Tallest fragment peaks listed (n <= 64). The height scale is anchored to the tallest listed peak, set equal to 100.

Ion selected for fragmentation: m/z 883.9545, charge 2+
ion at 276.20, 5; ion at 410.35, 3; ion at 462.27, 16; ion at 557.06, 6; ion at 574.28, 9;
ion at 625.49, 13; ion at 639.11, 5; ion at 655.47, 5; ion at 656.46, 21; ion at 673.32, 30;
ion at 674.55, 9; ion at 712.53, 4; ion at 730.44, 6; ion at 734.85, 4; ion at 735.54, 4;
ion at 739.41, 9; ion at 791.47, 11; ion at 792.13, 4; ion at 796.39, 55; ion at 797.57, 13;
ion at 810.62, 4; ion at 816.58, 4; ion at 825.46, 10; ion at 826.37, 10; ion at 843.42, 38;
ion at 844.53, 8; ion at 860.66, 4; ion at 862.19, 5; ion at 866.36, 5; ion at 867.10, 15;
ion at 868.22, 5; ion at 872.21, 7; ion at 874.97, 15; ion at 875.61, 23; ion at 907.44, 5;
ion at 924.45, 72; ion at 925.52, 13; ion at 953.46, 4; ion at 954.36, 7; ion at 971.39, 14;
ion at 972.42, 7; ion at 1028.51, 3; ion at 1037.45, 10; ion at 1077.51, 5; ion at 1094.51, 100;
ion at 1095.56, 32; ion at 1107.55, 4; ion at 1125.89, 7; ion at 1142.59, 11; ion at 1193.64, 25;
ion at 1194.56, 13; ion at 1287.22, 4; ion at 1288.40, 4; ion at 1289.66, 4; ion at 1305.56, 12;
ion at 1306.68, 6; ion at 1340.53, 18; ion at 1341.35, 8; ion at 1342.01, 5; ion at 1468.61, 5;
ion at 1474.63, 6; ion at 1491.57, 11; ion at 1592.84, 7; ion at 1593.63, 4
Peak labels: 276.20 y2 +TR, 462.27 y3 +W, 625.49 y4 +Y, 739.41 y5 +N, 796.39 y6 +G, 924.45 y7 +Q, 1037.45 y8 +I, 1094.51 y9 +G, 1193.64 y10 +V, 1340.53 y11 +F, 1468.61 y12 +Q, 734.85 y12 2+, 791.47 y13 2+ +L, 574.28 b5, 673.32 b6 +V, 730.44 b7 +G, 843.42 b8 +I, 971.39 b9 +Q, 1028.51 b10 +G, 1142.59 b11 +N, 1305.56 b12 +Y, 1491.57 b13 +W, 1592.84 b14 +T, 907.44 y7-NH3, 1077.51 y9-NH3, 410.35 b4-NH3, 557.06 b5-NH3, 655.47 b6-H2O, 656.46 b6-NH3, 712.53 b7-H2O, 825.46 b8-H2O, 826.37 b8-NH3, 953.46 b9-H2O, 954.36 b9-NH3, 1474.63 b13-NH3, 874.97 p-H2O 2+, 797.57 y6 iso1, 844.53 b8 iso1, 925.52 y7 iso1, 972.42 b9 iso1, 1095.56 y9 iso1, 1194.56 y10 iso1, 1306.68 b12 iso1, 1341.35 y11 iso1
Peptide: GQLQFVGIQGNYWTR (secure)
Elemental formula: C81H119N23O22
Cleavages seen: 13 of 14
Neutral mass: 1765.894 Da
Order taken from the database: G1-Q2

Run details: Species listed for the study: Bathymodiolus thermophilus and Bathymodiolus azoricus. Recorded for this sample: material: gill tissue. Digested with trypsin. Fragment m/z values are accurate only to about 0.5.